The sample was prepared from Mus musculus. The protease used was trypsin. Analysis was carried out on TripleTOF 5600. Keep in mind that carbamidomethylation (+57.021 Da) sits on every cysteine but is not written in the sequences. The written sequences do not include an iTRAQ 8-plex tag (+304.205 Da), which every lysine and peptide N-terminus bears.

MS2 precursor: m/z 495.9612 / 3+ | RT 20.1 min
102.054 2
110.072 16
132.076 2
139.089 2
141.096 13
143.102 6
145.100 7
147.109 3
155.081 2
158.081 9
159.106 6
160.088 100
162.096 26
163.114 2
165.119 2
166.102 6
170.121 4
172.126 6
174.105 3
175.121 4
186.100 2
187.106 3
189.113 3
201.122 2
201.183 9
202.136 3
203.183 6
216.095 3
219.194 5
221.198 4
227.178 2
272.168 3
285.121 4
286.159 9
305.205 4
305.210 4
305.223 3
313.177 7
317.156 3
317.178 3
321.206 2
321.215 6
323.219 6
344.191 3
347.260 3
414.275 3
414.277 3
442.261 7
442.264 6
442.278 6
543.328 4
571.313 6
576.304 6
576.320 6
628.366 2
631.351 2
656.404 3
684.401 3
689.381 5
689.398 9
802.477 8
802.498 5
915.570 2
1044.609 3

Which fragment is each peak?
110.072 Imm-H; 689.398 y6; 286.159 b2 2+; 802.477 y7; 571.313 b2; 576.304 y5; 442.278 b1; 175.121 y1; 543.328 a2; 684.401 b3; 656.404 a3; 1044.609 y9; 344.191 y3-NH3; 414.277 a1; 102.054 Imm-E; 915.570 y8

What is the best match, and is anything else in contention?
HEILLSQSVR, firm